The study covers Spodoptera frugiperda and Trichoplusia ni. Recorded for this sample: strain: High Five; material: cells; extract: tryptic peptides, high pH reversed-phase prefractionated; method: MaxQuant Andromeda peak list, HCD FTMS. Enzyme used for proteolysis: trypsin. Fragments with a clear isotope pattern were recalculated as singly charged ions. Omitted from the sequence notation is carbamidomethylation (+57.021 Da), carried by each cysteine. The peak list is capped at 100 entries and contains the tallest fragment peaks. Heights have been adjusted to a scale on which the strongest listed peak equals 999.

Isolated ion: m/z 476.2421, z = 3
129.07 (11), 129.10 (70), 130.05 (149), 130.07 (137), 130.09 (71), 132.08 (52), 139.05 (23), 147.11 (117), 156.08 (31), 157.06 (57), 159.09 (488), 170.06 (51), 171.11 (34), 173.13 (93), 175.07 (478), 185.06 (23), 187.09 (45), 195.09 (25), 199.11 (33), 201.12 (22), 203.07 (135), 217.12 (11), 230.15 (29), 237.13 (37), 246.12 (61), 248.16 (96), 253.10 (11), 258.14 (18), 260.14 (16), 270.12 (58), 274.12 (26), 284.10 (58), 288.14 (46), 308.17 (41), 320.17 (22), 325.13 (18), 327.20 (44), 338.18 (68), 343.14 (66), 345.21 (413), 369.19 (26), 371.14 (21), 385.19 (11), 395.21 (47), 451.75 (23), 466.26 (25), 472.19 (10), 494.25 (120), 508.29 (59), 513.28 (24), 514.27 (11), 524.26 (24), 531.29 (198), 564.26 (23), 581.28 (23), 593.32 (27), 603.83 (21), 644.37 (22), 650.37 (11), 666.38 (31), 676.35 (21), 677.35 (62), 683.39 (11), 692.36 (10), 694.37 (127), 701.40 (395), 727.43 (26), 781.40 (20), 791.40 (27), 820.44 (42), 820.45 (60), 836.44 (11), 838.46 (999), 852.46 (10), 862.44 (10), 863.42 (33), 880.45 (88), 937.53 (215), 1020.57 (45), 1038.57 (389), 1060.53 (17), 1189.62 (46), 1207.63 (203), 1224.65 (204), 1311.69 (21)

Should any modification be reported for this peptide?
No, there is none to report.

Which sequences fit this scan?
- DSWTVHGIWPTK | 0.99

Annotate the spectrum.
y1 at 147.11, y2 at 248.16, y3 at 345.21, y4 at 531.29, y5 at 644.37, y6 at 701.40, y7 at 838.46, y8 at 937.53, y9 at 1038.57, y10 at 1224.65, y11 at 1311.69, b2 at 203.07, y1-18 at 129.10, y1-17 at 130.09, y2-18 at 230.15, y3-18 at 327.20, y4-18 at 513.28, y4-17 at 514.27, y6-18 at 683.39, y7-18 at 820.45, y9-18 at 1020.57, y10-17 at 1207.63, y10-18(2+) at 603.83, b2-18 at 185.06, b3-18 at 371.14, b4-18 at 472.19, b10-18(2+) at 581.28, a2 at 175.07, internal-GI at 171.11, internal-TV-28 at 173.13, internal-HG at 195.09, internal-PT at 199.11, internal-TV at 201.12, internal-VH at 237.13, internal-SW-28 at 246.12, internal-WT-28 at 260.14, internal-WT-18 at 270.12, internal-SW at 274.12, internal-WT at 288.14, internal-HGI at 308.17, internal-TVH-18 at 320.17, internal-TVH at 338.18, internal-WPT at 385.19, internal-TVHG at 395.21, internal-HGIW at 494.25, internal-WTVH at 524.26, immonium W at 159.09

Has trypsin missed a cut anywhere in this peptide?
There are none.

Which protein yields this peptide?
Ribonuclease Oy-like (LOC118265353, A0A9R0EHI9, Spodoptera frugiperda), residues 65 to 76; the same sequence is also encoded elsewhere (other genes: 2).

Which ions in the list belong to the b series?
b2.

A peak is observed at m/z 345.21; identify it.
The signal at m/z 345.21 is annotated y3: the last 3 residues (PTK), charge 1+.